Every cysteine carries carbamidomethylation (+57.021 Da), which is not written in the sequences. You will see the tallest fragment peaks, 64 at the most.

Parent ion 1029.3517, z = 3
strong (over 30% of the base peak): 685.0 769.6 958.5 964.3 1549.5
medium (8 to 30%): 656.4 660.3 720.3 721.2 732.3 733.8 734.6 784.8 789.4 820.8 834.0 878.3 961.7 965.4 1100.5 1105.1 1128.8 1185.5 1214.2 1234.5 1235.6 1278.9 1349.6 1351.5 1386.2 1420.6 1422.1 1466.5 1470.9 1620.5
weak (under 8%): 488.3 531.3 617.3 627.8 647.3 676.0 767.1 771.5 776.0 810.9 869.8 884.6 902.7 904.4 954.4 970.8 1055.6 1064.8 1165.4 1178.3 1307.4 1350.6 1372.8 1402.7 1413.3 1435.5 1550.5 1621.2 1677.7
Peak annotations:
531.3  y6
660.3  y7 +E
789.4  y8 +E
904.4  y9 +D
961.7  y10 +G
1185.5  y12 +GS(+79.97)
1466.5  y15 +GGS(+79.97)
733.8  y15^2+
769.6  y16^2+ +A
834.0  y17^2+ +E
1178.3  y23^2+
1422.1  y27^2+
488.3  b4
617.3  b5 +E
732.3  b6 +D
1234.5  b10
1349.6  b11 +D
1420.6  b12 +A
1549.5  b13 +E
1620.5  b14 +A
810.9  b14^2+
1677.7  b15 +G
1214.2  b22^2+
1278.9  b23^2+ +E
1470.9  b28^2+
771.5  y8-H2O
627.8  y13-H3PO4^2+
656.4  y14-H3PO4^2+
685.0  y15-H3PO4^2+
720.3  y16-H3PO4^2+
784.8  y17-H3PO4^2+
958.5  y28-H3PO4^3+
1402.7  b12-H2O
902.7  b17-H3PO4^2+
1100.5  b21-H3PO4^2+
1386.2  b27-H3PO4^2+
1550.5  b13 isotope
Proposed sequence: DKDEEDEEDEDAEAGGS(+79.97)GS(+79.97)GDEEGGQAAK, probability 0.99
Modifications: phosphorylation on S17 and phosphorylation on S19
Elemental formula: C111H170N32O67P2
Share of listed intensity explained: 63%
Bonds covered: 17 of 28
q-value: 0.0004
Observed mass: 3085.033 Da

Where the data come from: The sample: organism: Chlamydomonas reinhardtii; material: cells; medium: photoautotrophic, nitrogen-deficient, air with 5% CO2. Cleavage enzyme: trypsin. Instrument: LTQ Orbitrap. Fragment masses are of low resolution, good to about 0.5 m/z.